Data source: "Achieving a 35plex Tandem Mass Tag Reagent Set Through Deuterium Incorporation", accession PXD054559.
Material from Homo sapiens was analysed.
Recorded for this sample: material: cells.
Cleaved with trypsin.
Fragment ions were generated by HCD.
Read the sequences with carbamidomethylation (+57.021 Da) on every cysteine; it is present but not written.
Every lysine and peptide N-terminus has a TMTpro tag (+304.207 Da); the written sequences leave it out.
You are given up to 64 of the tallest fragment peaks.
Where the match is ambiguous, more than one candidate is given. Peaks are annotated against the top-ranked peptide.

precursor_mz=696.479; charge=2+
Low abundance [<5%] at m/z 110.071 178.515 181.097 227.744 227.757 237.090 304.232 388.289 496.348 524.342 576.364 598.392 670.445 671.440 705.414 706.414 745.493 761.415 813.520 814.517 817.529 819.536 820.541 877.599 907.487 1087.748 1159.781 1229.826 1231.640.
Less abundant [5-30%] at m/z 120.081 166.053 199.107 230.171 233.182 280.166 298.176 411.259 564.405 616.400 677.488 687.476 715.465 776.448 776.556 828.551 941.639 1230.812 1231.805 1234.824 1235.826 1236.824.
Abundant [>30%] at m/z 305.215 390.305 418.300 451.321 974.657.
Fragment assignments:
y1	451.321
y2	564.405
y3	677.488
y4	776.556
y5	877.599
y6	974.657
b1	418.300
b3	616.400
b4	715.465
b5	828.551
b6	941.639
b3-18	598.392
a1	390.305
parent-18^2	687.476
internal PT-18	181.097
internal PT	199.107
internal PTV-18	280.166
internal PTV	298.176
internal PTVL	411.259
internal PTVLL	524.342
whole tag	305.215
Best match: LPTVLLK
Estimated probability: 50%
Close rivals: LPTVLIK - 50%
The I/L forms fit the peaks equally well.